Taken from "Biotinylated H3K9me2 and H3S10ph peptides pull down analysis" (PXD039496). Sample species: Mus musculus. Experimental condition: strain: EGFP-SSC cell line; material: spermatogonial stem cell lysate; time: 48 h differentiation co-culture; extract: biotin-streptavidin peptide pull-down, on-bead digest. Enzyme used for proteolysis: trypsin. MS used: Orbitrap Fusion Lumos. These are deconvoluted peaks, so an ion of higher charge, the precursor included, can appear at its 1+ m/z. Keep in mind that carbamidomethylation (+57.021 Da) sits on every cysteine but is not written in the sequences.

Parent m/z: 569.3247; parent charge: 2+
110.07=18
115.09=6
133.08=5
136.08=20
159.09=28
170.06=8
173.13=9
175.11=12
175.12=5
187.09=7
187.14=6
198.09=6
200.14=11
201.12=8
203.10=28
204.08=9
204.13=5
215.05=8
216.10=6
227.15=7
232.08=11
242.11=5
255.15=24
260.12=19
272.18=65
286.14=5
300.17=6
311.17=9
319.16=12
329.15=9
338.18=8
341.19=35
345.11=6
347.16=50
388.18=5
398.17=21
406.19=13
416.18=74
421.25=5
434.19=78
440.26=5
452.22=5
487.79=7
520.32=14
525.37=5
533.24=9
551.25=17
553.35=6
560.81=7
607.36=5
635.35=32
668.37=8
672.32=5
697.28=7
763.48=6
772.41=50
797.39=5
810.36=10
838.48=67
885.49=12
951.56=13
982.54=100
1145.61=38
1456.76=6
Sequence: WIGLDLVHGK
Chance of being right: 0.99
PTMs: none; Precursor mass error: +0.5 ppm; Explained intensity: 24%; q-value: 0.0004; Species: Mus musculus; Measured neutral mass: 1136.635 Da; Order not shown by the fragments: G3-L4, G9-K10
Peak annotations: 110.07 imm(H), 159.09 imm(W), 204.13 y2, 272.18 a2, 286.14 GLD internal, 300.17 b2, 341.19 y3, 440.26 y4, 553.35 y5, 560.81 precursor-NH3²⁺, 668.37 y6, 838.48 y8, 951.56 y9